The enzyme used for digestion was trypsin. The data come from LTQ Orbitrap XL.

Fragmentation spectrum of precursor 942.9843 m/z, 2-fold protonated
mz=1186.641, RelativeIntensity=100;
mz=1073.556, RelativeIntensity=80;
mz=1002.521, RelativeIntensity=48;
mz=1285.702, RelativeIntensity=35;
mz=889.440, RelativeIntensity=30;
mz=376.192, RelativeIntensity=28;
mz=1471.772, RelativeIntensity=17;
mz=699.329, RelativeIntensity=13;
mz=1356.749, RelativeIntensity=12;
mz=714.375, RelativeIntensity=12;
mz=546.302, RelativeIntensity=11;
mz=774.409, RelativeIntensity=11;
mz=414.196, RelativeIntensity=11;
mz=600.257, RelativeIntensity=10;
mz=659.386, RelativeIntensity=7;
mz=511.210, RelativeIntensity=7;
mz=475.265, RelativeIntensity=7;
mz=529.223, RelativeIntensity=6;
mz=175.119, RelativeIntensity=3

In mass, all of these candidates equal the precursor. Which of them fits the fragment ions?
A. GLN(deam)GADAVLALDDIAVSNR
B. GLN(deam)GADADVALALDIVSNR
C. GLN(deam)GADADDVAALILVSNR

Choice A (GLN(deam)GADAVLALDDIAVSNR).

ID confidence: high
Matched peaks: 175.119 y1; 376.192 y3; 475.265 y4; 546.302 y5; 659.386 y6; 774.409 y7; 889.440 y8; 1002.521 y9; 1073.556 y10; 1186.641 y11; 1285.702 y12; 1356.749 y13; 1471.772 y14; 414.196 b5; 529.223 b6; 600.257 b7; 699.329 b8; 511.210 b6-H2O